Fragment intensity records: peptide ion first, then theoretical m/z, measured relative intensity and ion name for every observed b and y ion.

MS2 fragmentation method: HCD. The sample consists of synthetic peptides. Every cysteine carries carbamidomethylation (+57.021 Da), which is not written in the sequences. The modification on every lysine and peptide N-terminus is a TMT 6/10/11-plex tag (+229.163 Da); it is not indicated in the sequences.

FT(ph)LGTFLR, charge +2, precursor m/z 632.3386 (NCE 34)
  175.119/100.0 y(1)
  288.203/11.0 y(2)
  377.239/45.0 b(1)
  435.271/13.0 y(3)
  536.319/8.0 y(4)
  558.253/20.0 b(2)
  593.341/45.0 y(5)
  671.337/4.0 b(3)
  706.425/90.0 y(6)
  728.358/5.0 b(4)
  829.406/3.0 b(5)
  976.474/3.0 b(6)
  1089.558/4.0 b(7)

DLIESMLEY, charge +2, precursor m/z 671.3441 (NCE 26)
  182.081/16.0 y(1)
  311.124/6.0 y(2)
  571.365/5.0 b(3)
  700.408/14.0 b(4)
  787.440/45.0 b(5)
  918.480/100.0 b(6)
  1031.564/57.0 b(7)
  1160.607/20.0 b(8)

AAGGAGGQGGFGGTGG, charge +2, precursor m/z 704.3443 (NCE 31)
  133.061/11.2 y(2)
  234.108/24.7 y(3)
  291.130/9.0 y(4)
  301.207/13.5 b(1)
  348.151/16.9 y(5)
  372.244/19.1 b(2)
  486.287/18.0 b(4)
  495.220/10.1 y(6)
  552.241/4.5 y(7)
  557.324/49.4 b(5)
  609.263/10.1 y(8)
  614.346/37.1 b(6)
  671.367/37.1 b(7)
  737.321/2.2 y(9)
  799.426/84.3 b(8)
  856.447/39.3 b(9)
  913.469/100.0 b(10)
  1060.537/53.9 b(11)
  1117.559/31.5 b(12)
  1174.580/14.6 b(13)